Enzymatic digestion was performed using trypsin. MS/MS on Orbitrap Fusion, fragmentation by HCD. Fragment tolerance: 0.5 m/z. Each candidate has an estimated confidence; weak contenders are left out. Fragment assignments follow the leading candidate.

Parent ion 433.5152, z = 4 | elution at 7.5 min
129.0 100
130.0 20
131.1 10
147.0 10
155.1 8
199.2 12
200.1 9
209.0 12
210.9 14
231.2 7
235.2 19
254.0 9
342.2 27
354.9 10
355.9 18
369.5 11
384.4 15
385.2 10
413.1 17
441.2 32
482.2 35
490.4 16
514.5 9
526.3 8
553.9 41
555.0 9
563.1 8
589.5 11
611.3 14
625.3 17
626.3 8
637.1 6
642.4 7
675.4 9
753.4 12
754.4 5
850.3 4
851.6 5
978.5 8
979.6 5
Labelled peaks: {"147.0": "y(1)", "482.2": "y(4)", "978.5": "y(9)", "553.9": "y(10)^2+", "369.5": "y(10)^3+", "589.5": "y(11)^2+", "342.2": "b(3)", "625.3": "b(6)", "753.4": "b(7)", "231.2": "y(2)-17", "526.3": "a(5)", "129.0": "a(1) or y(1)-18", "441.2": "b(4) or y(8)^2+", "626.3": "b(6) 13C", "754.4": "b(7) 13C", "979.6": "y(9) 13C"}
Likeliest peptide: RGQVLAKPGTIKPHTK, 99%
Modifications: none
Elemental formula: C77H135N25O20
Precursor error: +0.1 ppm
Intensity explained: 55%
Cleavages seen: 6 of 15
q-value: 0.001
Measured neutral mass: 1730.032 Da
Peptide ends: one end was not made by the enzyme
Order taken from the database: R1-Q3, V4-L5, P8-K12, P13-T15